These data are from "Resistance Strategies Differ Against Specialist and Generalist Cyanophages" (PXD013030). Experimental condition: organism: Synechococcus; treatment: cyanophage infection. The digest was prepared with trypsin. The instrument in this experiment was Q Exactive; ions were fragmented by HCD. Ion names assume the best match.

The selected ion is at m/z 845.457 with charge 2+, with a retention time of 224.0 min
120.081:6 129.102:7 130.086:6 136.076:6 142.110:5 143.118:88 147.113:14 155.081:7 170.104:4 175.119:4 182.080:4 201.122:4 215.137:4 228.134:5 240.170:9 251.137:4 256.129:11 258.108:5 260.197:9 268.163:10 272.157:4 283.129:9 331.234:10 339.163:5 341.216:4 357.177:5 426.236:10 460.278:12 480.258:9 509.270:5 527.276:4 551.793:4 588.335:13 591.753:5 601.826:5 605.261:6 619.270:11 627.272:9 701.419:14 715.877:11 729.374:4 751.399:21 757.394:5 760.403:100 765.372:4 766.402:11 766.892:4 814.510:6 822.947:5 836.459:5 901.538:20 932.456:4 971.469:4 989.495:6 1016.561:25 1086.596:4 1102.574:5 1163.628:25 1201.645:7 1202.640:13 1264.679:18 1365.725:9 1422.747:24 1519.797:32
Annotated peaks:
y1 +K: 147.113
y2 +L: 260.197
y3 +A: 331.234
y4 +E: 460.278
y5 +Q: 588.335
y6 +L: 701.419
y7 +L: 814.510
y8 +S: 901.538
y9 +D: 1016.561
y10 +F: 1163.628
y11 +T: 1264.679
y12 +T: 1365.725
y13 +G: 1422.747
y14 +P: 1519.797
y14++: 760.403
b2 +(+57.02)-LP: 268.163
b4 +GT: 426.236
b9: 989.495
b10 +L: 1102.574
y1-H2O: 129.102
y1-NH3: 130.086
y14-H2O++: 751.399
b5-H2O: 509.270
a1: 143.118
a2: 240.170
parent-H2O++: 836.459
int(PG): 155.081
int(SL): 201.122
int(PGT): 256.129
int(QE): 258.108
int(PGTT): 357.177
int(PGTTFD): 619.270
imm F: 120.081
Candidate: (+57.02)-LPGTTFDSLLQEALK
Match probability: 75%
Neutral mass: 1688.899 Da